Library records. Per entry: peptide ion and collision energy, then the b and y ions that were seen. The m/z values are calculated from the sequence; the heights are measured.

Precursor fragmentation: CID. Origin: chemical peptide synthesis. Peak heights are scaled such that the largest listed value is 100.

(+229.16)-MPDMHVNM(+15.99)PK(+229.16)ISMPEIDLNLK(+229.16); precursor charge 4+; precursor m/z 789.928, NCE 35
302.205; 1 y3 2+ | 358.747; 1 y4 2+ | 361.211; 5 b1 | 376.276; 46 y1 |
416.260; 1 y5 2+ | 421.199; 15 b5 2+ | 458.263; 5 b2 | 470.733; 7 b6 2+ |
472.803; 3 y6 2+ | 489.360; 32 y2 | 527.754; 16 b7 2+ | 552.621; 4 b10 3+ |
573.290; 78 b3 | 585.850; 14 y8 2+ | 590.315; 11 b11 3+ | 601.272; 21 b8 2+ |
603.403; 50 y3 | 619.326; 16 b12 3+ | 620.374; 3 y12 3+ | 649.798; 2 b9 2+ |
651.370; 5 y9 2+ | 663.006; 28 b13 3+ | 694.886; 5 y10 2+ | 695.357; 7 b14 3+ |
701.737; 5 y14 3+ | 704.331; 14 b4 | 716.487; 23 y4 | 738.371; 28 b15 3+ |
739.751; 10 y15 3+ | 751.429; 9 y11 2+ | 772.774; 14 y16 3+ | 776.066; 36 b16 3+ |
814.408; 100 b17 3+ | 818.460; 4 y17 3+ | 828.427; 5 b10 2+ | 831.514; 29 y5 |
841.390; 20 b5 | 852.103; 77 b18 3+ | 862.140; 88 y18 3+ | 884.969; 8 b11 2+ |
890.117; 75 b19 3+ | 900.483; 2 y19 3+ | 927.812; 36 b20 3+ | 928.485; 30 b12 2+ |
930.057; 4 y12 2+ | 932.834; 5 y20 3+ | 940.458; 5 b6 | 944.598; 9 y6 |
978.584; 32 y13 2+ | 994.006; 19 b13 2+ | 1042.532; 2 b14 2+ | 1052.102; 8 y14 2+ |
1054.501; 1 b7 | 1073.640; 4 y7 | 1107.053; 32 b15 2+ | 1109.123; 11 y15 2+ |
1158.657; 6 y16 2+ | 1163.595; 5 b16 2+ | 1170.693; 13 y8 | 1201.536; 1 b8 |
1221.109; 7 b17 2+ | 1277.651; 2 b18 2+ | 1301.734; 2 y9 | 1350.220; 2 y19 2+ |
1388.766; 2 y10

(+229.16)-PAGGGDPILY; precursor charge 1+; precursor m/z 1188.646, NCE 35
398.260; 3 b2 | 455.282; 3 b3 | 512.303; 3 b4 | 569.324; 4 b5 |
684.351; 100 b6 | 781.404; 3 b7 | 894.488; 21 b8 | 1007.572; 32 b9

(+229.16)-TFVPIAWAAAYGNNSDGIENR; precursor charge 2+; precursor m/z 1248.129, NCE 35
418.204; 1 y3 | 478.286; 40 b2 | 531.289; 2 y4 | 577.355; 84 b3 |
588.310; 77 y5 | 619.773; 2 y11 2+ | 674.407; 6 b4 | 690.811; 1 y13 2+ |
703.337; 3 y6 | 787.492; 25 b5 | 790.369; 7 y7 | 854.887; 1 y16 2+ |
858.529; 33 b6 | 904.412; 5 y8 | 959.956; 2 y18 2+ | 1009.490; 1 y19 2+ |
1018.455; 5 y9 | 1044.608; 22 b7 | 1075.476; 35 y10 | 1083.024; 2 y20 2+ |
1115.645; 28 b8 | 1186.682; 30 b9 | 1238.540; 3 y11 | 1257.719; 13 b10 |
1309.577; 25 y12 | 1380.614; 30 y13 | 1420.783; 15 b11 | 1451.651; 34 y14 |
1477.804; 4 b12 | 1591.847; 4 b13 | 1637.730; 26 y15 | 1705.890; 3 b14 |
1708.767; 20 y16 | 1792.922; 2 b15 | 1821.851; 4 y17 | 1907.949; 28 b16 |
1918.904; 100 y18